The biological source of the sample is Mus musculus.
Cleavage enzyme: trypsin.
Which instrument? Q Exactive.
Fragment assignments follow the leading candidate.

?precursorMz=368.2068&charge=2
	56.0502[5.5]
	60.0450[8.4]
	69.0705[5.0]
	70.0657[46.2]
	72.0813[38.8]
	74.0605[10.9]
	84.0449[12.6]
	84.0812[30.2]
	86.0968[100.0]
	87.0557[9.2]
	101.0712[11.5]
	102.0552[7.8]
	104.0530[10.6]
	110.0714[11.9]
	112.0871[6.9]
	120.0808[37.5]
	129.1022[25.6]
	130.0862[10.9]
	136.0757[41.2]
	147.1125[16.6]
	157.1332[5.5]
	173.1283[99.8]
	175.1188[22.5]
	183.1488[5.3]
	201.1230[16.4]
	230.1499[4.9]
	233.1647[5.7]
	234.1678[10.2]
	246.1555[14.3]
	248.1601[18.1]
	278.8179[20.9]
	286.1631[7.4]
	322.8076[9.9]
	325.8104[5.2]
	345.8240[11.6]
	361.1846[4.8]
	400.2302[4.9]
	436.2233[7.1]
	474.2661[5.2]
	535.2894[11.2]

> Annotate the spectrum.
ion	m/z
y(1) +K	147.11
y(2) +T	248.16
y(4) +GM	436.22
y(5) +V	535.29
b(2) +SI	201.12
y(1)-H2O	129.10
y(1)-NH3	130.09
y(2)-H2O	230.15
a(1)	60.05
a(2)	173.13
immonium V	72.08
immonium T	74.06
immonium K-NH3	84.08
immonium L/I	86.10
immonium M	104.05

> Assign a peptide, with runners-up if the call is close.
SIVGMTK, probable

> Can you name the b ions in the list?
b2.

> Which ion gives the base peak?
You are looking at immonium L/I at m/z 86.0968, which corresponds to the immonium ion of leucine or isoleucine.